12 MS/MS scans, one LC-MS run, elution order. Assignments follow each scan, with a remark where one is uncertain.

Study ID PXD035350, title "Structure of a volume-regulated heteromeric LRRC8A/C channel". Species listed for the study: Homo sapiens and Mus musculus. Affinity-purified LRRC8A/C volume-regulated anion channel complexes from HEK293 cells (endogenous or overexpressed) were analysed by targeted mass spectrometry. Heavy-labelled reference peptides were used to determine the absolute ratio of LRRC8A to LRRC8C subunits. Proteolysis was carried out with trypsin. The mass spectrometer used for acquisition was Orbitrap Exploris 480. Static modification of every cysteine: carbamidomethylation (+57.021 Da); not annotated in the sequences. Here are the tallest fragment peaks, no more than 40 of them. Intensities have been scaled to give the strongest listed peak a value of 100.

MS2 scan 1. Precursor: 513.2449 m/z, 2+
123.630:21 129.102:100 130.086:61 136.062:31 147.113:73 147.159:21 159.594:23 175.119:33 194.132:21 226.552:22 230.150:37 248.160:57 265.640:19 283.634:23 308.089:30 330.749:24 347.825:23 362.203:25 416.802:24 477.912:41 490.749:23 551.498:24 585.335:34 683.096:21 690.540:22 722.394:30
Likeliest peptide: no reliable match
Precursor neutral mass: 1024.475 Da

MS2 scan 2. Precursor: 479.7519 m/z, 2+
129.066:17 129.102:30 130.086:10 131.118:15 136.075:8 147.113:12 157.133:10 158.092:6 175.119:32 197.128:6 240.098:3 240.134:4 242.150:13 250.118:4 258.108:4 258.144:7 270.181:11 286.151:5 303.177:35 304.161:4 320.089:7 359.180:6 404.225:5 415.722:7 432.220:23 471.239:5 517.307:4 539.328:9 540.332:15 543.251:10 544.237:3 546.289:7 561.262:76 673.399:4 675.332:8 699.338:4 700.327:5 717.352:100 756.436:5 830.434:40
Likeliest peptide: QLREEQR
P(correct): 85%
Mods: none
Calculated mass: 957.4992 Da
Mass error: -10.4 ppm
Precursor neutral mass: 957.489 Da
Fragment annotation:
561.262  y4
303.177  y2
175.119  y1
432.220  y3
242.150  b2
543.251  y4-H2O
158.092  y1-NH3
286.151  y2-NH3
471.239  p-NH3++
258.108  int. EQ
544.237  y4-NH3
240.098  int. EQ-H2O

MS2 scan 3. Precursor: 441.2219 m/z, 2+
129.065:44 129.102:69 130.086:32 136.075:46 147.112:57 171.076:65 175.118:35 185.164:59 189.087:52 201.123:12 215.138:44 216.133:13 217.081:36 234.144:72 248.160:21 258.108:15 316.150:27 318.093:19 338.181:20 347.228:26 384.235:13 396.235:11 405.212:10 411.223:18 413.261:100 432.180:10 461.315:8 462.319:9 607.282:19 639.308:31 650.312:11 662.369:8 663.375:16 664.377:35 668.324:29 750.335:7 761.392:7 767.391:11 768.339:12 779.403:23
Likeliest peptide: LESFNGSK
P(correct): 90%
Mods: none
Calculated mass: 880.4290 Da
Mass error: +0.2 ppm
Precursor neutral mass: 880.429 Da
Fragment annotation:
234.144  y2
129.102  y1-H2O
147.112  y1
215.138  a2
130.086  y1-NH3
639.308  y6
216.133  y2-H2O
405.212  y4
750.335  y7-H2O

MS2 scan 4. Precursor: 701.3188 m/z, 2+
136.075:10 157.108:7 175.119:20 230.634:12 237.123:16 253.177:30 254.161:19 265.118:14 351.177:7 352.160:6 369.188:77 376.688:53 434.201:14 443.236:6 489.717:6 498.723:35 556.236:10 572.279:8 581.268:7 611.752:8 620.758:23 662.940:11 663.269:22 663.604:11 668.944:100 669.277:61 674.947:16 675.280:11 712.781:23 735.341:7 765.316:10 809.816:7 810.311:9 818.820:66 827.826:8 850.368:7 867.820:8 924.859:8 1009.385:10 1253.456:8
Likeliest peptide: unidentified
Precursor neutral mass: 1400.623 Da

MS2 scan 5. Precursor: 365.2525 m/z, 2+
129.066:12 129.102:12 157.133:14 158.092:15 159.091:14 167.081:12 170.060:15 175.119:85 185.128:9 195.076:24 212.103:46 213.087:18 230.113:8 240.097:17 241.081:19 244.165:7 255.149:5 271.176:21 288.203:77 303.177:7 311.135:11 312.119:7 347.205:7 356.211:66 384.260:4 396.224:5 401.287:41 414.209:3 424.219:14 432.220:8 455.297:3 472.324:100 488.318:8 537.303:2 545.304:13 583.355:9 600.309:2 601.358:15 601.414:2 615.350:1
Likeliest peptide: KLGGVKK
P(correct): 55%
Precursor neutral mass: 728.490 Da
Fragment annotation:
129.102  y1-H2O
488.318  y5
455.297  b5
601.414  y6

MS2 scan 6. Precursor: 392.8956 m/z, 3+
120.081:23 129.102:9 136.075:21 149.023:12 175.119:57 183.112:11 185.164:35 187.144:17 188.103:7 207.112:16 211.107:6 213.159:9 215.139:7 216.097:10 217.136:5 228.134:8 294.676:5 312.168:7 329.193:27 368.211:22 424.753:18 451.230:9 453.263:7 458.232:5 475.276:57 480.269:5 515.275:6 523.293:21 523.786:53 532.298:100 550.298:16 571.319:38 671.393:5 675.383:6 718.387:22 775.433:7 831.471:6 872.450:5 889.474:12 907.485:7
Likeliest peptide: LNFKEKAQAK
P(correct): 50%
Precursor neutral mass: 1175.665 Da
Fragment annotation:
532.298  y9++
475.276  y8++
523.786  y9-NH3++
120.081  Imm-F
523.293  y9-H2O++
129.102  y1-H2O
228.134  b2
831.471  b7
211.107  b2-NH3
480.269  b8++

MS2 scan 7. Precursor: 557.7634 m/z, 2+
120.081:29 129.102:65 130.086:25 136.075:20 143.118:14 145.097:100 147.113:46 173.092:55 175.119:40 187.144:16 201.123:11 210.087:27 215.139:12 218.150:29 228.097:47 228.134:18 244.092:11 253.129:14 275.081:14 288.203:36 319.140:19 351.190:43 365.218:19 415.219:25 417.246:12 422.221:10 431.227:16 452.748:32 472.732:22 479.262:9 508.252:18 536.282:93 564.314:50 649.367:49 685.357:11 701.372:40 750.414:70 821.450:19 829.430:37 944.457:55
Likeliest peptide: unidentified
Precursor neutral mass: 1113.512 Da

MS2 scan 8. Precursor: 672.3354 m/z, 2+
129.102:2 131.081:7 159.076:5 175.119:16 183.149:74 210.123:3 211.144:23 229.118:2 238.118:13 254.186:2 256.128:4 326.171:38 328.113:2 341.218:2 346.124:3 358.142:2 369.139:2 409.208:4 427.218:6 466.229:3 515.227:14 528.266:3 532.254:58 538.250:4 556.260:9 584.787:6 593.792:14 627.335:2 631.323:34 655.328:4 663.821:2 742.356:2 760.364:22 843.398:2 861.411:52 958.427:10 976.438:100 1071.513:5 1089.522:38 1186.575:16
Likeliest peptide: no peptide assigned
Precursor neutral mass: 1342.656 Da

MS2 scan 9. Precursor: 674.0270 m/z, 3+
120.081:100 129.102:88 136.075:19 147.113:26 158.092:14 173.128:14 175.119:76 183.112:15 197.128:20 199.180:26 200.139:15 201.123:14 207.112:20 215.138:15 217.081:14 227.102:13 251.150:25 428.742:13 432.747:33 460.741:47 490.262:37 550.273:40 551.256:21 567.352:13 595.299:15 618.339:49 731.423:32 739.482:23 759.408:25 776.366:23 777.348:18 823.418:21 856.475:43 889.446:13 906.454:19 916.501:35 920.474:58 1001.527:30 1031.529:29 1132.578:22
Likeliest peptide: FSAEKPVIEVPSM[+15.9949]TILDK
P(correct): 90%
Mods: oxidation on M13
Calculated mass: 2019.0598 Da
Mass error: -0.3 ppm
Precursor neutral mass: 2019.059 Da
Fragment annotation:
120.081  Imm-F
129.102  y1-H2O
920.474  y8
460.741  y8++
856.475  y8-CH4SO
1001.527  b9
147.113  y1
759.408  b7
823.418  y7
207.112  a2
428.742  y8-CH4SO++
Looks chimeric with: IHNANPELTDGQIQAMLR, charge 3, m/z 674.34; its peaks: y1 175.119, b2 251.150, b5 550.273, y5 618.339, y6 731.423, b7 776.366, b8 889.446, y8 916.501, y9 1031.529, y10 1132.578

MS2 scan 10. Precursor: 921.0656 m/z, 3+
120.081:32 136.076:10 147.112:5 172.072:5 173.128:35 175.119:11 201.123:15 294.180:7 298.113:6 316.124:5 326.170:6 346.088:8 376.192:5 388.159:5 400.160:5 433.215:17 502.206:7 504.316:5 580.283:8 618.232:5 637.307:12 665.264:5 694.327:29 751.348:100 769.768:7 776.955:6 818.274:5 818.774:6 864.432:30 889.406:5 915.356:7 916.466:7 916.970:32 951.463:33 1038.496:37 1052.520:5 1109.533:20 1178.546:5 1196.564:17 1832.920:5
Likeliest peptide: none found
Precursor neutral mass: 2760.175 Da

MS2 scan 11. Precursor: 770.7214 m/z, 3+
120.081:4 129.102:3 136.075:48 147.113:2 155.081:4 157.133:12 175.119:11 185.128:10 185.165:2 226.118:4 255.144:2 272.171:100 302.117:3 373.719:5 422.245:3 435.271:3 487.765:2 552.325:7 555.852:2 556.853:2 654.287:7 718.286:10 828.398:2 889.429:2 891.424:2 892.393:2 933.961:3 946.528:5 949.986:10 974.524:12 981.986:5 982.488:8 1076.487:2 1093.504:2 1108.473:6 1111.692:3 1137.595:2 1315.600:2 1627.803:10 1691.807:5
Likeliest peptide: ALYPGALGRPPPMPPM[+15.9949]NFDPR
P(correct): 80%
Lower-ranked matches: ALYPGALGRPPPM[+15.9949]PPMNFDPR, 10%
Precursor neutral mass: 2309.142 Da
Fragment annotation for the first candidate:
272.171  y2
136.075  Imm-Y
157.133  a2
175.119  y1
949.986  y18-CH4SO++
185.128  b2
718.286  int. PPM[+15.9949]NFD
982.488  y18++ isotope
552.325  int. PGALGR
981.986  y18++
226.118  int. PGA
120.081  Imm-F
155.081  int. PG
892.393  y7
255.144  y2-NH3
828.398  y7-CH4SO

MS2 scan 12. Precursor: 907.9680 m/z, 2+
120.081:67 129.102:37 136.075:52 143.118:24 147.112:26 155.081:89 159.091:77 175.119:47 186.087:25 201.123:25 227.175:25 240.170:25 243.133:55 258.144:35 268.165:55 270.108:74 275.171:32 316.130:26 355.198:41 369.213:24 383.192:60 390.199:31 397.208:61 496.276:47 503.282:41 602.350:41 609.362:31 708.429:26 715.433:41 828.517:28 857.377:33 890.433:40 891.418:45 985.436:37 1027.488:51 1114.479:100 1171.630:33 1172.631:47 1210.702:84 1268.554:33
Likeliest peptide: no peptide assigned
Precursor neutral mass: 1813.921 Da